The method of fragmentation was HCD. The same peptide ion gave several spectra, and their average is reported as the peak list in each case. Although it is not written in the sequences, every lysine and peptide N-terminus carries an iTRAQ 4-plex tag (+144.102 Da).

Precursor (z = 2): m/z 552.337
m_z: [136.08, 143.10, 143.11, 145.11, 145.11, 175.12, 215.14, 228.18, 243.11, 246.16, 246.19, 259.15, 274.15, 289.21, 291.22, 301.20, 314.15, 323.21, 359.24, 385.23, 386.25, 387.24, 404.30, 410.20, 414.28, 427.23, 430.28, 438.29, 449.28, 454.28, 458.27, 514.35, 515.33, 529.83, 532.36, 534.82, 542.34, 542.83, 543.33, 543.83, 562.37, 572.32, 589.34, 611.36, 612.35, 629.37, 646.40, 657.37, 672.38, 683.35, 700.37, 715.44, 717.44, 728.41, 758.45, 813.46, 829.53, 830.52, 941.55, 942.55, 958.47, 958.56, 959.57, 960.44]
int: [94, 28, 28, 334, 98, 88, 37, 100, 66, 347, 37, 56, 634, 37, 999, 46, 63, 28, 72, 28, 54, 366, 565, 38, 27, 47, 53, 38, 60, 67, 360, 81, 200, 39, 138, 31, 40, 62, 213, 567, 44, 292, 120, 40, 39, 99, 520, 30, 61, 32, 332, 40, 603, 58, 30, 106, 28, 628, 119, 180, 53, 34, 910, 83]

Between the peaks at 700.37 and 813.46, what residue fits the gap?
A difference of 113.09 is observed; it matches leucine or isoleucine (L/I), residue mass 113.08.

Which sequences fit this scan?
ELANQLK
How sure: very strong
Runners-up: n/a

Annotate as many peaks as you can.
291.22 y1; 404.30 y2; 532.36 y3; 646.40 y4; 717.44 y5; 830.52 y6; 274.15 b1; 387.24 b2; 458.27 b3; 572.32 b4; 700.37 b5; 813.46 b6; 514.35 y3-H2O; 515.33 y3-NH3; 629.37 y4-NH3; 683.35 b5-NH3; 246.16 a1; 359.24 a2; 430.28 a3; 672.38 a5; 543.33 precursor-H2O^2; 543.83 precursor-NH3^2; 243.11 NQ internal; 314.15 ANQ internal; 427.23 LANQ internal; 145.11 tag ion

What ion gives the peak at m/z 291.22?
That peak, m/z 291.22, is y1: the last residue (K), charge 1+.

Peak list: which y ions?
y1, y2, y3, y4, y5 and y6.

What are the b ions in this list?
b1, b2, b3, b4, b5 and b6.